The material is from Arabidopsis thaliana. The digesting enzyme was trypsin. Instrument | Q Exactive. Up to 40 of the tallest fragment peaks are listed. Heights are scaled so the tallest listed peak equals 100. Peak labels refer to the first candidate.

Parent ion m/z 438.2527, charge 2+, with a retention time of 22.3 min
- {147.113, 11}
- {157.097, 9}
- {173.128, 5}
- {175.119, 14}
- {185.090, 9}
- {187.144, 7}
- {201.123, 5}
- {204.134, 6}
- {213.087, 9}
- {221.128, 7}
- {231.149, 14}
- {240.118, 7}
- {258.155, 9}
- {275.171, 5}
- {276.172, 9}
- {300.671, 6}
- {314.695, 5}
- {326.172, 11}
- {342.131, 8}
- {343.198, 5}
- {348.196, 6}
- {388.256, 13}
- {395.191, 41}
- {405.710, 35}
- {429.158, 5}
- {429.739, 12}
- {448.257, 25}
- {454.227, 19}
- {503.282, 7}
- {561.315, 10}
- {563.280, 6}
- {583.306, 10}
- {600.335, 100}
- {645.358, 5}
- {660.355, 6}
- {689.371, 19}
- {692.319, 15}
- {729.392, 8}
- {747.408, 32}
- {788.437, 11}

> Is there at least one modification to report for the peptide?
No modifications to list.

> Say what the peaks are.
147.113 is y1, 275.171 is y2, 388.256 is y3, 503.282 is y4, 600.335 is y5, 300.671 is y5++, 747.408 is y6, 276.172 is b2, 729.392 is b6, 583.306 is y5-NH3, 429.739 is prec-NH3++, 326.172 is internal PDL, 454.227 is internal PDLQ

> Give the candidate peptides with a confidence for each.
1) KFPDLQK: near certain, 99%

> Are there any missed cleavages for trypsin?
Number missed: 1, directly after K1.

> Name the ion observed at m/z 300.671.
The identity of the m/z 300.671 peak is y5++: the last 5 residues (PDLQK), charge 2+.

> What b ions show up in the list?
b2 and b6.